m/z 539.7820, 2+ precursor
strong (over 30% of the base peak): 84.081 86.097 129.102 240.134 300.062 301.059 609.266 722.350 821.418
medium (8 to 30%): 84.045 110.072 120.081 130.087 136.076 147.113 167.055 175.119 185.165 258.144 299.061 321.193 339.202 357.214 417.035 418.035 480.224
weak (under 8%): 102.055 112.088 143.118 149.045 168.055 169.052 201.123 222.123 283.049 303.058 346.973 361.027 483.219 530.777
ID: EKVIESMSR, near certain
PTMs: none | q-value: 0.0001 | Precursor neutral mass: 1077.549 Da | Stretches of unproven order: E1-K2, S6-S8
Annotated peaks:
86.097 → immonium L/I
240.134 → b2-H2O
821.418 → y7
84.081 → immonium K-NH3
722.350 → y6
609.266 → y5
175.119 → y1
480.224 → y4
357.214 → b3
339.202 → b3-H2O
258.144 → b2
84.045 → immonium E-H2O
102.055 → a1
530.777 → p-H2O²⁺
112.088 → immonium R-NH3

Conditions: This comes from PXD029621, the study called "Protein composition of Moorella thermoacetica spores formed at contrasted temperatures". In terms of species, the sample is from Moorella thermoacetica ATCC 39073. Spores lysed by bead beating, proteins given a short SDS-PAGE migration and in-gel trypsin digestion; nanoLC C18 75-min gradient on a Q Exactive Plus, data-dependent HCD, label-free spectral counting. Sample conditions: strain: ATCC 39073; material: spores; treatment: sporulation at 55 °C; medium: meat liver agar; extract: total spore protein extract. Proteolysis was carried out with trypsin. The instrument in this experiment was Exactive Plus; ions were fragmented by HCD.